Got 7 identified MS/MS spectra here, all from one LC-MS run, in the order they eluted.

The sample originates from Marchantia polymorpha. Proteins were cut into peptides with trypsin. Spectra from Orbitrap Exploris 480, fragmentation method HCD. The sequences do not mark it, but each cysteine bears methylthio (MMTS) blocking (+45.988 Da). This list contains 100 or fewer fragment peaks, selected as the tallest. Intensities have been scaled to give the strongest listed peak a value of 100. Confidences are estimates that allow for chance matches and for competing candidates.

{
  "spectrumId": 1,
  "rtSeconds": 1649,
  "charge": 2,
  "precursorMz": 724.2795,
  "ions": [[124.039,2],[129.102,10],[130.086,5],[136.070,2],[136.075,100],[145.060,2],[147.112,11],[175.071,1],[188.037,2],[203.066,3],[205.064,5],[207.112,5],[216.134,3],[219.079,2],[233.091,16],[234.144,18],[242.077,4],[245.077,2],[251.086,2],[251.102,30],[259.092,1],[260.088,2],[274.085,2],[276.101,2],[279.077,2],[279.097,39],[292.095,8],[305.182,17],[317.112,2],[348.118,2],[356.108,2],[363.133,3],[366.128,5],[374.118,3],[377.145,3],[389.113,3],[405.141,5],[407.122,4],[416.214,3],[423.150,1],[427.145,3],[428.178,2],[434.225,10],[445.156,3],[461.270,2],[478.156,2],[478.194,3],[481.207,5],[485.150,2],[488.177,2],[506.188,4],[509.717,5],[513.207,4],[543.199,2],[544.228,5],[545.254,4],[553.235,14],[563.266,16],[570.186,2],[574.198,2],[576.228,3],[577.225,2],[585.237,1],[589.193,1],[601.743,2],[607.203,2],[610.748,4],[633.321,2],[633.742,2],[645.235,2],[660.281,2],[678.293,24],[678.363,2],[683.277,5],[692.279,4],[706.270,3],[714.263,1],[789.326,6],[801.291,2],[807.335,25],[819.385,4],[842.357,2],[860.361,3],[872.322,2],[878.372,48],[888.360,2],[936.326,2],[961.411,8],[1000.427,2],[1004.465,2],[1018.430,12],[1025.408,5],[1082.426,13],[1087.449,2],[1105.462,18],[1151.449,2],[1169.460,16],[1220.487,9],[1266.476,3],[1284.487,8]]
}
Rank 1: YDSGM[+15.9949]AEDEEASK
Confidence in the match: 99%
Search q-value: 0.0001; Measured neutral mass: 1446.544 Da
Annotation: {"129.102": "y1-H2O", "130.086": "y1-NH3", "136.075": "immonium Y", "145.060": "internal-SG", "147.112": "y1", "175.071": "internal-DS-CO", "203.066": "internal-DS", "205.064": "internal-GM[+15.9949]", "216.134": "y2-H2O", "219.079": "internal-M[+15.9949]A", "234.144": "y2", "242.077": "internal-DSG-H2O", "245.077": "internal-ED", "251.102": "a2", "259.092": "internal-EE", "260.088": "internal-DSG", "274.085": "internal-SGM[+15.9949]-H2O", "276.101": "internal-GM[+15.9949]A", "279.097": "b2", "292.095": "internal-SGM[+15.9949]", "305.182": "y3", "348.118": "b3-H2O", "356.108": "internal-EDE-H2O", "363.133": "internal-SGM[+15.9949]A", "366.128": "b3", "374.118": "internal-EDE", "405.141": "b4-H2O", "407.122": "internal-DSGM[+15.9949]", "416.214": "y4-H2O", "423.150": "b4", "434.225": "y4", "445.156": "internal-AEDE", "481.207": "y9-CH4SO++", "506.188": "b5-CH4SO", "513.207": "y9++", "545.254": "y5-H2O", "553.235": "y11-CH4SO++", "563.266": "y5", "570.186": "b5", "576.228": "y11-H2O++", "577.225": "b6-CH4SO", "585.237": "y11++", "633.742": "y12-H2O++", "660.281": "y6-H2O", "678.293": "y6", "692.279": "precursor-CH4SO++", "706.270": "b7-CH4SO", "789.326": "y7-H2O", "807.335": "y7", "860.361": "y8-H2O", "878.372": "y8", "961.411": "y9-CH4SO", "1018.430": "y10-CH4SO", "1025.408": "y9", "1082.426": "y10", "1105.462": "y11-CH4SO", "1151.449": "y11-H2O", "1169.460": "y11", "1220.487": "y12-CH4SO", "1266.476": "y12-H2O", "1284.487": "y12"}

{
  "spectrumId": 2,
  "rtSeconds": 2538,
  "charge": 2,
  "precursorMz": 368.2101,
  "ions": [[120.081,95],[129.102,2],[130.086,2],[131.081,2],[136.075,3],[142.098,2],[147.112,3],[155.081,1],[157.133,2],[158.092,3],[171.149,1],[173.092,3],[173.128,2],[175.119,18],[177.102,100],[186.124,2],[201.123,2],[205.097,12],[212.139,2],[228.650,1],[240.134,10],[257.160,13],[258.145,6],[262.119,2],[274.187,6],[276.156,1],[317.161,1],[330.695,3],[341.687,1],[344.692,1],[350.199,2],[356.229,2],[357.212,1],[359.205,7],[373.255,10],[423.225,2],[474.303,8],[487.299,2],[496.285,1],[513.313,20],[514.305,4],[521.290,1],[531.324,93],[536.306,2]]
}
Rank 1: GFGTVVR
Confidence in the match: 95%
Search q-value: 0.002; Protein match: Ribonuclease (AXG93_1027s1120, A0A176W327); Measured neutral mass: 734.406 Da
Annotation: {"120.081": "immonium F", "158.092": "y1-NH3", "173.128": "internal-TV-CO", "175.119": "y1", "177.102": "a2", "201.123": "internal-TV", "205.097": "b2", "228.650": "y4-H2O++", "240.134": "internal-GTV-H2O", "257.160": "y2-NH3", "258.145": "internal-GTV", "262.119": "b3", "274.187": "y2", "330.695": "y6-H2O++", "356.229": "y3-NH3", "357.212": "internal-GTVV", "359.205": "precursor-H2O++", "373.255": "y3", "474.303": "y4", "513.313": "y5-H2O", "531.324": "y5"}

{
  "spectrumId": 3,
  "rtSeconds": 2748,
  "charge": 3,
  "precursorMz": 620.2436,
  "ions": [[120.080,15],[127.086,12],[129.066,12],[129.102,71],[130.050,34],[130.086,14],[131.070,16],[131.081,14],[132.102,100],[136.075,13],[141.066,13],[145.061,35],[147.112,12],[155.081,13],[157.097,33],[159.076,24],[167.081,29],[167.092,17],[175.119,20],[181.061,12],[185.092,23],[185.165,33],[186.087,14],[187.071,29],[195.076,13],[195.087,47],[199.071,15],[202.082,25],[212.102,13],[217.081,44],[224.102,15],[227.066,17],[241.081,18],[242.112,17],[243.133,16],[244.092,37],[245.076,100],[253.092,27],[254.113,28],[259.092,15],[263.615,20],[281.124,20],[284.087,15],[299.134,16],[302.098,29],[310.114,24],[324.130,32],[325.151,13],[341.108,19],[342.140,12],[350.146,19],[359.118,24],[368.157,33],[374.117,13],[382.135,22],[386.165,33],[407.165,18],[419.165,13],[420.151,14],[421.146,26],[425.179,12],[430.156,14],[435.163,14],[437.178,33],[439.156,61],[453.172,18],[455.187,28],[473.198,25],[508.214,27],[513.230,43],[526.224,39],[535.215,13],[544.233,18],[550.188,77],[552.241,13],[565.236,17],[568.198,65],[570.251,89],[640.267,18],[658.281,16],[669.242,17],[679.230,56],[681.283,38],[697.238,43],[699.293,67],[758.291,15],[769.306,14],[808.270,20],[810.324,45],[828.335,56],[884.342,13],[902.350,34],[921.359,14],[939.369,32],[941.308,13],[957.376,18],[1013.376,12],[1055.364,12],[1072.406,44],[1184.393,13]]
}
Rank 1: SGGPSSAGGEDEEEGHDEL
Confidence in the match: 99%
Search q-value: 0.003; Protein match: Uncharacterized protein (AXG93_4324s1140, A0A176VZV9); Measured neutral mass: 1857.709 Da
Annotation: {"132.102": "y1", "145.061": "b2", "186.087": "internal-AGG", "202.082": "b3", "212.102": "internal-GGP", "224.102": "internal-GPS-H2O", "242.112": "internal-GPS", "243.133": "y2-H2O", "244.092": "internal-GGE", "281.124": "b4-H2O", "284.087": "internal-GED-H2O", "299.134": "b4", "302.098": "internal-GED", "310.114": "internal-GHD", "324.130": "internal-EGH", "359.118": "internal-GGED", "368.157": "b5-H2O", "374.117": "internal-EDE", "382.135": "internal-HDE", "386.165": "b5", "439.156": "internal-EGHD", "453.172": "internal-EEGH", "455.187": "b6-H2O", "473.198": "b6", "513.230": "y4", "526.224": "b7-H2O", "544.233": "b7", "552.241": "y5-H2O", "570.251": "y5", "640.267": "b9-H2O", "658.281": "b9", "681.283": "y6-H2O", "699.293": "y6", "769.306": "b10-H2O", "810.324": "y7-H2O", "828.335": "y7", "884.342": "b11-H2O", "902.350": "b11", "939.369": "y8-H2O", "957.376": "y8", "1013.376": "b12-H2O", "1072.406": "y9"}

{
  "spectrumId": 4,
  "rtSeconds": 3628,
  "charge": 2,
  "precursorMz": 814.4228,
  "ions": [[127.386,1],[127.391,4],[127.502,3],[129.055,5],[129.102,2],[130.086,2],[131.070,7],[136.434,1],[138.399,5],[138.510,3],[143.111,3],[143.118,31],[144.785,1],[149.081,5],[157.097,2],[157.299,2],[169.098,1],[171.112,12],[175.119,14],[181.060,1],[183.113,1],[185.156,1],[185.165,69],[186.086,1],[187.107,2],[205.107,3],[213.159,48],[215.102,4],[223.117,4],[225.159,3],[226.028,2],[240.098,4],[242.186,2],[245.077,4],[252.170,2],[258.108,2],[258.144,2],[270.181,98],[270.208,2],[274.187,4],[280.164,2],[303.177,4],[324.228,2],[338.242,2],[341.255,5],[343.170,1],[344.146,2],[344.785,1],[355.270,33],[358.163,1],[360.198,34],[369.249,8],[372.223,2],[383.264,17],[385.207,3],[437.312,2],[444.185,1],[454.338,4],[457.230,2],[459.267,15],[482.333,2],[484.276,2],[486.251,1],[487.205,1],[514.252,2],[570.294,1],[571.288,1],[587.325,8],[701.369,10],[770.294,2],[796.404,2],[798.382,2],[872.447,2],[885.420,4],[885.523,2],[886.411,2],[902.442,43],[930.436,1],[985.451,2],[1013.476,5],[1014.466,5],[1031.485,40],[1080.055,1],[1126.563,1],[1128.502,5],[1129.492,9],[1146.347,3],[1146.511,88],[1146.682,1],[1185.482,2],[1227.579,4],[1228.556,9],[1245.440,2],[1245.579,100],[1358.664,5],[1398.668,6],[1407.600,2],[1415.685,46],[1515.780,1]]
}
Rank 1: LVGIVDESNNQVGQR
Confidence in the match: 99%
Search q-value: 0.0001; Protein match: SART-1 family protein DOT2 (AXG93_4776s1070, A0A176VUA6); Measured neutral mass: 1626.831 Da
Annotation: {"129.102": "internal-VG-CO", "143.118": "internal-GI-CO", "157.097": "internal-VG", "171.112": "internal-GI", "175.119": "y1", "185.165": "a2", "186.086": "internal-GQ", "187.107": "internal-VD-CO", "213.159": "b2", "215.102": "internal-VD", "242.186": "a3", "245.077": "internal-DE", "252.170": "b3-H2O", "270.181": "b3", "303.177": "y2", "343.170": "y3-NH3", "344.146": "internal-VDE", "355.270": "a4", "360.198": "y3", "369.249": "internal-VGIV", "383.264": "b4", "385.207": "internal-GIVD", "444.185": "internal-SNNQ", "454.338": "a5", "457.230": "internal-IVDE", "459.267": "y4", "482.333": "b5", "570.294": "y5-NH3", "587.325": "y5", "701.369": "y6", "798.382": "y7-NH3", "885.420": "y8-NH3", "902.442": "y8", "1013.476": "y9-H2O", "1014.466": "y9-NH3", "1031.485": "y9", "1128.502": "y10-H2O", "1129.492": "y10-NH3", "1146.511": "y10", "1227.579": "y11-H2O", "1228.556": "y11-NH3", "1245.579": "y11", "1358.664": "y12", "1398.668": "y13-NH3", "1415.685": "y13"}

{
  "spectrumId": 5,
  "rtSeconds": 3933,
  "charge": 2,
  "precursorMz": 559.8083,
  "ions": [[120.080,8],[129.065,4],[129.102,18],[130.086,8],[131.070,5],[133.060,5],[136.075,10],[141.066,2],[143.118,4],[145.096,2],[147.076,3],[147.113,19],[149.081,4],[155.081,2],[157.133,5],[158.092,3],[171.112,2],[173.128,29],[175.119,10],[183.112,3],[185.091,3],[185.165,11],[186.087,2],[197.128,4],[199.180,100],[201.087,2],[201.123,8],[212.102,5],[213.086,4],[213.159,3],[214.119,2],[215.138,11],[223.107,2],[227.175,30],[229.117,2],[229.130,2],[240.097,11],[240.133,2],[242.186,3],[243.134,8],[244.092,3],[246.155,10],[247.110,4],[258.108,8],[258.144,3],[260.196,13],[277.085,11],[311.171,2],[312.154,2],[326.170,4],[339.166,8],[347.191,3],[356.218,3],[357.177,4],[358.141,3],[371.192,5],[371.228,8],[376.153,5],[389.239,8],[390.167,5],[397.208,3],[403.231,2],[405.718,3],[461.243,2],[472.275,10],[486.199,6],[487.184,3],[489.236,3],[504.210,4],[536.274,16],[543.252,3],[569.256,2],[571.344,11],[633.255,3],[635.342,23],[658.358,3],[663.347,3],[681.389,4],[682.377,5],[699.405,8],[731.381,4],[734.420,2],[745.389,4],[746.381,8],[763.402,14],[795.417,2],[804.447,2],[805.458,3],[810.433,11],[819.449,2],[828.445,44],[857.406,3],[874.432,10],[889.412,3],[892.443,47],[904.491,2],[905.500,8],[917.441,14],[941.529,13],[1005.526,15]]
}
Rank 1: LLEQVM[+15.9949]ELK
Confidence in the match: 99%
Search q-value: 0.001; Protein match: Uncharacterized protein (Mp_5g17770, A0AAF6BJG4); Measured neutral mass: 1117.602 Da
Annotation: {"129.102": "y1-H2O", "130.086": "y1-NH3", "147.113": "y1", "199.180": "a2", "215.138": "internal-LE-CO", "227.175": "b2", "240.097": "internal-EQ-H2O", "242.186": "y2-H2O", "243.134": "internal-LE", "247.110": "internal-VM[+15.9949]", "258.108": "internal-EQ", "260.196": "y2", "277.085": "internal-M[+15.9949]E", "339.166": "internal-EQV-H2O", "356.218": "b3", "357.177": "internal-EQV", "358.141": "internal-VM[+15.9949]E-H2O", "371.192": "internal-LEQ", "371.228": "y3-H2O", "376.153": "internal-VM[+15.9949]E", "389.239": "y3", "390.167": "internal-M[+15.9949]EL", "472.275": "y4-CH4SO", "489.236": "internal-VM[+15.9949]EL", "504.210": "internal-EQVM[+15.9949]", "536.274": "y4", "571.344": "y5-CH4SO", "635.342": "y5", "699.405": "y6-CH4SO", "745.389": "y6-H2O", "746.381": "y6-NH3", "763.402": "y6", "828.445": "y7-CH4SO", "874.432": "y7-H2O", "892.443": "y7", "941.529": "y8-CH4SO", "1005.526": "y8"}

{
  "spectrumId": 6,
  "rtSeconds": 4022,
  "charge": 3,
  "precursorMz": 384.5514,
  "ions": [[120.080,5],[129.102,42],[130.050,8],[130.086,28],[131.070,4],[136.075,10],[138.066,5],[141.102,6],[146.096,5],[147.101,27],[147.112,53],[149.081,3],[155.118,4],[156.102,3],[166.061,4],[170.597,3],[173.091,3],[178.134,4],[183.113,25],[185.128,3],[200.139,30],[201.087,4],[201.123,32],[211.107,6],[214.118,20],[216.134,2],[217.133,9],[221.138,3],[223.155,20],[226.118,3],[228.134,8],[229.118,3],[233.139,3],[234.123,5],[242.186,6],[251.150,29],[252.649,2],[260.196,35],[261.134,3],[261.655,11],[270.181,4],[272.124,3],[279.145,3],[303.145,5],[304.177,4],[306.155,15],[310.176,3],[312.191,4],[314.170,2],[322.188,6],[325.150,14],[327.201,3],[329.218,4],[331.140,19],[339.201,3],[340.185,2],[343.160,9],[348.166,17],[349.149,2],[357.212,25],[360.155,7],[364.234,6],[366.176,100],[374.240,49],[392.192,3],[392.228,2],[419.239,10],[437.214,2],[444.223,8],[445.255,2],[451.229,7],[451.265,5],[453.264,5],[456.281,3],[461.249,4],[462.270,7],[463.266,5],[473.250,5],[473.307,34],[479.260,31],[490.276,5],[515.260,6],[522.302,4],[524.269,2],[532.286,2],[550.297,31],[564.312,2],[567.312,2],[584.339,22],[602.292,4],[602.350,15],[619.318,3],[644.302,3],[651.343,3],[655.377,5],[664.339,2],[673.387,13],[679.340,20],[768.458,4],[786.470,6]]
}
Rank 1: DLHIAEVNLK
Confidence in the match: 99%
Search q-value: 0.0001; Measured neutral mass: 1150.632 Da
Annotation: {"129.102": "y1-H2O", "130.086": "y1-NH3", "147.112": "y1", "173.091": "internal-AE-CO", "185.128": "internal-IA", "200.139": "internal-NL-CO", "201.087": "internal-AE", "201.123": "a2", "211.107": "b2-H2O", "214.118": "internal-VN", "223.155": "internal-LH-CO", "228.134": "internal-NL", "229.118": "b2", "242.186": "y2-H2O", "251.150": "internal-LH", "260.196": "y2", "314.170": "internal-IAE", "322.188": "internal-HIA", "325.150": "internal-EVN-H2O", "327.201": "internal-VNL", "343.160": "internal-EVN", "348.166": "b3-H2O", "357.212": "y3-NH3", "364.234": "internal-LHI", "366.176": "b3", "374.240": "y3", "451.229": "internal-HIAE", "451.265": "a4", "453.264": "y8-H2O++", "456.281": "y4-NH3", "461.249": "b4-H2O", "462.270": "y8++", "473.307": "y4", "479.260": "b4", "522.302": "a5", "532.286": "b5-H2O", "550.297": "b5", "584.339": "y5-H2O", "602.350": "y5", "651.343": "a6", "655.377": "y6-H2O", "673.387": "y6", "679.340": "b6", "768.458": "y7-H2O", "786.470": "y7"}

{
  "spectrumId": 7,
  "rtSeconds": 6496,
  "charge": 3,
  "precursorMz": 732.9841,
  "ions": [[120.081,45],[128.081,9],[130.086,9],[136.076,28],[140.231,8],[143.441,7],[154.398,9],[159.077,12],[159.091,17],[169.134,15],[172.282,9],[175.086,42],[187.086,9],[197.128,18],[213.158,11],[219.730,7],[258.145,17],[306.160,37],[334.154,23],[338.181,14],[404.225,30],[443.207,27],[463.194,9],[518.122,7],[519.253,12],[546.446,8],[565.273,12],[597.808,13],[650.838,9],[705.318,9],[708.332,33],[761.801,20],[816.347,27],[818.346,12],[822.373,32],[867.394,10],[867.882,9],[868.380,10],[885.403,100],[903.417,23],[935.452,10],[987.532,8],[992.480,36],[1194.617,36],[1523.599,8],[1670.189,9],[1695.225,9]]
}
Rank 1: FWEVICDEHGINPSGEYR
Confidence in the match: 99%
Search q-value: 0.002; Measured neutral mass: 2195.930 Da
Annotation: {"120.081": "immonium F", "136.076": "immonium Y", "159.091": "immonium W", "306.160": "a2", "334.154": "b2", "338.181": "y2", "463.194": "b3", "565.273": "y10++", "708.332": "y6", "761.801": "y13++", "818.346": "y14++", "822.373": "y7", "867.882": "y15++", "868.380": "y15++ isotope", "935.452": "y8", "992.480": "y9"}